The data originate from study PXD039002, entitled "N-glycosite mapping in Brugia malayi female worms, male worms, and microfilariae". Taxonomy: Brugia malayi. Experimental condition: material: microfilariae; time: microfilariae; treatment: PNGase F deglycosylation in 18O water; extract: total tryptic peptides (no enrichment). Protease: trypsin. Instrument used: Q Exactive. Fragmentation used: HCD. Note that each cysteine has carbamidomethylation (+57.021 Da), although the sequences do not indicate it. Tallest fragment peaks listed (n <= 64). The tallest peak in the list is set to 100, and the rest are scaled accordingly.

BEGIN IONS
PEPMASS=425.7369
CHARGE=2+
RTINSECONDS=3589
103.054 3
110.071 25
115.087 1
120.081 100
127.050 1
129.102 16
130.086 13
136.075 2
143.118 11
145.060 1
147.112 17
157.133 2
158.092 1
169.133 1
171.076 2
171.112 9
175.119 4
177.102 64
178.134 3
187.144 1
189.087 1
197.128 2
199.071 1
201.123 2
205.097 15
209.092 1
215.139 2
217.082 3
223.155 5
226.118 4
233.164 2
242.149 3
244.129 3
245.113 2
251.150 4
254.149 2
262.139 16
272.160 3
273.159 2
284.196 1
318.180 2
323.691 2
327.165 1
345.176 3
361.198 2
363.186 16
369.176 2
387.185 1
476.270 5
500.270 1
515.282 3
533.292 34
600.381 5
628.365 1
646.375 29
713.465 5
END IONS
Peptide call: GFLGLTDK
Conf.: 99%
Modified residues: none
Error: -0.4 ppm
Explained intensity: 82%
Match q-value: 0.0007
Protein: BMA-MYO-3 (Bma-myo-3, A0A1P6BIP7)
Protein positions: 808-815
Organism: Brugia malayi
Precursor neutral mass: 849.459 Da
Order not shown by the fragments: G1-F2
Identified fragments:
- y1, 147.112
- y2, 262.139
- y3, 363.186
- y4, 476.270
- y5, 533.292
- y6, 646.375
- y6^2+, 323.691
- b2, 205.097
- b3, 318.180
- y1-H2O, 129.102
- y1-NH3, 130.086
- y2-H2O, 244.129
- y2-NH3, 245.113
- y3-H2O, 345.176
- y5-H2O, 515.282
- y6-H2O, 628.365
- a2, 177.102
- int. LG-CO, 143.118
- int. LG, 171.112
- int. LT-CO, 187.144
- int. TD-CO, 189.087
- int. LT-H2O, 197.128
- int. TD-H2O, 199.071
- int. LT, 215.139
- int. TD, 217.082
- int. GLT-H2O, 254.149
- int. GLT, 272.160
- int. LGL, 284.196
- int. GLTD, 387.185
- imm(F), 120.081